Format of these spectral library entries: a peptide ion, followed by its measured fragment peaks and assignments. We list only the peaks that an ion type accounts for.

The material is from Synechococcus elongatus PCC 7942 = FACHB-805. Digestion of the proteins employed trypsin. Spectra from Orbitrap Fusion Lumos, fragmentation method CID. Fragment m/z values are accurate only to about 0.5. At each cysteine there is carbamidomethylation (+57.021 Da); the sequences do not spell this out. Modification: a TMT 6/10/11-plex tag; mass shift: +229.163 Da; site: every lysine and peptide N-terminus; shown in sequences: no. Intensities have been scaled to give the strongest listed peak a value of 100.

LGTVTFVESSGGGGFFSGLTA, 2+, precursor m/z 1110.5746
501.44 10 b3
600.49 19 b4
701.55 26 b5
799.47 11 y8
830.68 7 b6-H2O
848.54 34 b6
849.62 20 b6 13C
913.58 11 y10
947.60 100 b7
948.63 22 b7 13C
970.61 30 y11
971.53 8 y11 13C
1057.28 68 y12
1058.23 17 y12 13C
1076.64 72 b8
1077.70 47 b8 13C
1144.60 26 y13
1163.78 35 b9
1164.79 8 b9 13C
1250.70 37 b10
1251.73 20 b10 13C
1273.70 54 y14
1274.60 14 y14 13C
1307.68 18 b11
1308.84 10 b11 13C
1364.72 8 b12
1372.59 32 y15
1373.70 9 y15 13C
1421.86 11 b13
1478.85 8 b14
1519.84 11 y16
1520.83 8 y16 13C
1620.91 15 y17
1621.93 8 y17 13C
1625.77 20 b15
1626.80 18 b15 13C
1772.97 32 b16
1773.96 16 b16 13C
1859.98 9 b17
Reliability: 0.99